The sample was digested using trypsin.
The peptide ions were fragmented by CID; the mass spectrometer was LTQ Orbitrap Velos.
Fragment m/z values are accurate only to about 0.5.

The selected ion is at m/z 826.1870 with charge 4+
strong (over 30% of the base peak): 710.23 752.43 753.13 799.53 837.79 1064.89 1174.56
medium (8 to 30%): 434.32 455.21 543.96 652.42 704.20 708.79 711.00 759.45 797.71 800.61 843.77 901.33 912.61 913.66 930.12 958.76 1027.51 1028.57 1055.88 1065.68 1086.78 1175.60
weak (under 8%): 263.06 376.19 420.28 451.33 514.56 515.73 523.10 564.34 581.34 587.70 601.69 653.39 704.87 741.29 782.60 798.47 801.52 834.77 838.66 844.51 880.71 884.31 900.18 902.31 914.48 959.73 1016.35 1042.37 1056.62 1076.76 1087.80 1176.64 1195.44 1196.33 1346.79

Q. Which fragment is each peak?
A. 434.32 b1; 451.33 y1; 543.96 y7(2+); 581.34 b2; 652.42 b3; 653.39 b3 13C; 710.23 y18(3+); 752.43 y11(2+); 759.45 y19(3+); 797.71 y20(3+); 799.53 b4; 800.61 b4 13C; 837.79 y13(2+); 843.77 b13(2+); 900.18 b14(2+); 901.33 y14(2+); 912.61 b5; 913.66 b5 13C; 930.12 y15(2+); 958.76 y16(2+); 1016.35 y17(2+); 1027.51 b6; 1028.57 b6 13C; 1055.88 y18-18(2+); 1064.89 y18(2+); 1086.78 y7; 1087.80 y7 13C; 1174.56 b7; 1175.60 b7 13C

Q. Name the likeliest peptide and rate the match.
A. [+304.2054]-EFAFLDM[+15.9949]PDGGQGISSQDGPLRVLK[+304.2054] (0.99)